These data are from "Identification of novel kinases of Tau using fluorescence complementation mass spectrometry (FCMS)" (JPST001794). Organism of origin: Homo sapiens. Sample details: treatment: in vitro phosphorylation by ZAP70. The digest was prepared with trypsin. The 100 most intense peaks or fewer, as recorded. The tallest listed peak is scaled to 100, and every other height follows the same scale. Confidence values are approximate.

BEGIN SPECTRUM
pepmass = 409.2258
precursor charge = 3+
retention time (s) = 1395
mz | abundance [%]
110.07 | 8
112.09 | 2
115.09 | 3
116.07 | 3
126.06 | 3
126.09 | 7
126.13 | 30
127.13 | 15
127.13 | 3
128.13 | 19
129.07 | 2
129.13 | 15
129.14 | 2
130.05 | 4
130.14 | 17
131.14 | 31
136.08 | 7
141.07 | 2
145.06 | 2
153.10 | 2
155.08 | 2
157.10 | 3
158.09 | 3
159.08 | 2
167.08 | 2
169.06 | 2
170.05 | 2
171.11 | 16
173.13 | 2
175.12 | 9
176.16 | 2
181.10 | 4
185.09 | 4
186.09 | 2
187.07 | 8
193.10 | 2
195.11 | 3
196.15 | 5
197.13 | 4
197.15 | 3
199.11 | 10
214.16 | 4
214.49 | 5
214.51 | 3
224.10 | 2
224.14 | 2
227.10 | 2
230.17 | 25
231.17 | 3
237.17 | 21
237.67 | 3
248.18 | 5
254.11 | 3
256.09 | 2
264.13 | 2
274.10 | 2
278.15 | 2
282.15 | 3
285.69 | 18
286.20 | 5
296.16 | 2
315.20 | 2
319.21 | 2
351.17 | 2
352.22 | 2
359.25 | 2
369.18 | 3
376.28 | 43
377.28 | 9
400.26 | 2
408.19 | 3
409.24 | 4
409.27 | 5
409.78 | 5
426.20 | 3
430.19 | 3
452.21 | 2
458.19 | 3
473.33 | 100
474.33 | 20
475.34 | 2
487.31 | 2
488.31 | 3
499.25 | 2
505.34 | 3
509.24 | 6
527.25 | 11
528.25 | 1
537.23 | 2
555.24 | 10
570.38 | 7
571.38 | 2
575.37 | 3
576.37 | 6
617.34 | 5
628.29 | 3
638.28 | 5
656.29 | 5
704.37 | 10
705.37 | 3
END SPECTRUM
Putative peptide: TPPSSGEPPK[TMT6plex] (confidence 98%)
PTMs: a TMT 6/10/11-plex tag on K10; Elemental formula: C51[13C]4H89N12[15N]O18; Monoisotopic mass: 1224.6553 Da; Precursor mass error: +0.2 ppm; Backbone bonds with an ion: 6 of 9; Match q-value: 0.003; Protein match: Microtubule-associated protein tau (MAPT, P10636); Location: 498-507; Precursor neutral mass: 1224.656 Da
Ions assigned:
* 376.28 = y1+
* 473.33 = y2+
* 237.17 = y2++
* 570.38 = y3+
* 285.69 = y3++
* 199.11 = b2+
* 296.16 = b3+
* 527.25 = b6+
* 656.29 = b7+
* 359.25 = y1-NH3+
* 181.10 = b2-H2O+
* 278.15 = b3-H2O+
* 452.21 = b5-H2O+
* 509.24 = b6-H2O+
* 638.28 = b7-H2O+
* 171.11 = a2+
* 499.25 = a6+
* 628.29 = a7+
* 145.06 = int. SG
* 157.10 = int. PS-CO
* 159.08 = int. GE-CO
* 167.08 = int. PS-H2O
* 169.06 = int. GE-H2O
* 185.09 = int. PS
* 187.07 = int. GE
* 195.11 = int. PP
* 227.10 = int. EP
* 256.09 = int. SGE-H2O
* 264.13 = int. PPS-H2O
* 274.10 = int. SGE
* 282.15 = int. PPS
* 369.18 = int. PPSS
* 426.20 = int. PPSSG
* 458.19 = int. PSSGE
* 555.24 = int. PPSSGE
* 230.17 = whole tag
* 126.13 = reporter ion
* 127.13 = reporter ion
* 127.13 = reporter ion
* 128.13 = reporter ion
* 129.13 = reporter ion
* 129.14 = reporter ion
* 130.14 = reporter ion
* 131.14 = reporter ion
* 231.17 = whole tag 13C
* 237.67 = y2++ 13C
* 286.20 = y3++ 13C
* 377.28 = y1+ 13C
* 474.33 = y2+ 13C
* 475.34 = y2+ 13C2
* 528.25 = b6+ 13C
* 571.38 = y3+ 13C